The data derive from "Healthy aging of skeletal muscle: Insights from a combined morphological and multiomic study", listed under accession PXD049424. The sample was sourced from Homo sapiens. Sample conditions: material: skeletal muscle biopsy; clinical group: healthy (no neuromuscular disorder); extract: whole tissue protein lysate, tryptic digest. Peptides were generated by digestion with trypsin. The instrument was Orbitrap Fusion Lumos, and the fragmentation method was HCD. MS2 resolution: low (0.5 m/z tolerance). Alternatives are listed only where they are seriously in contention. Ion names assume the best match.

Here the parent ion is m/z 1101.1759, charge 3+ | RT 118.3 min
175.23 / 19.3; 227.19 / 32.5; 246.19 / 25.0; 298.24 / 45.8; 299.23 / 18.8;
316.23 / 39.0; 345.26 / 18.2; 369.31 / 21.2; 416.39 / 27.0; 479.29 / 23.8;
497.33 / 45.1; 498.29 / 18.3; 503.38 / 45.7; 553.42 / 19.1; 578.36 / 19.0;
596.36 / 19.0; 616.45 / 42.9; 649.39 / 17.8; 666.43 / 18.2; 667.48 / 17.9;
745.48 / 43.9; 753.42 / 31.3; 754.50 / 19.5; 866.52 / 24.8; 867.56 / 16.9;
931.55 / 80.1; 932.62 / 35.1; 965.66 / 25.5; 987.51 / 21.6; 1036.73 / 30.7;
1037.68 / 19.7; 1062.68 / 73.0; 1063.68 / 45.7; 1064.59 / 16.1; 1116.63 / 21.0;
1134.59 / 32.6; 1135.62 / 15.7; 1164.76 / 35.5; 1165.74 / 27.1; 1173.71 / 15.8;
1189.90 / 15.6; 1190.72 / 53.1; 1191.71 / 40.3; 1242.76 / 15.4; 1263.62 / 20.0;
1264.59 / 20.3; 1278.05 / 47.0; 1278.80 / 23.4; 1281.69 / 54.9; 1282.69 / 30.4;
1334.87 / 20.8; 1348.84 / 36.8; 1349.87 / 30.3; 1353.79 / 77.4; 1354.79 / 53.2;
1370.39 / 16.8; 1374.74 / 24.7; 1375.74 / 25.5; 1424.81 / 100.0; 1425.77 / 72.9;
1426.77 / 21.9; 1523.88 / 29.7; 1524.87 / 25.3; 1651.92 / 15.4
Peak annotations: {"175.23": "y1", "246.19": "y2", "345.26": "y3", "416.39": "y4", "503.38": "y5", "616.45": "y6", "745.48": "y7", "931.55": "y8", "932.62": "y8 M+1", "965.66": "b20-H2O^2", "987.51": "b11", "1062.68": "y9", "1063.68": "y9 M+1", "1116.63": "b12-H2O", "1134.59": "b12", "1135.62": "b12 M+1", "1173.71": "y10-NH3", "1190.72": "y10", "1191.71": "y10 M+1", "1263.62": "b13-H2O", "1264.59": "b13-NH3", "1278.80": "b24^2", "1281.69": "b13", "1282.69": "b13 M+1", "1353.79": "y11", "1354.79": "y11 M+1", "1424.81": "y12", "1425.77": "y12 M+1", "1523.88": "y13", "1524.87": "y13 M+1", "1651.92": "y14"}
Peptide: LSGGDDDAAGQFFPEAAQVAYQMWELSAVAR with an M+1 precursor (0.50) or LSGGDDDAAGQFFPEAAQ[Deamidated]VAYQMWELSAVAR (0.15) or LSGGDDDAAGQFFPEAAQVAYQ[Deamidated]MWELSAVAR (0.15)
Measured neutral mass: 3300.506 Da (M+1 peak)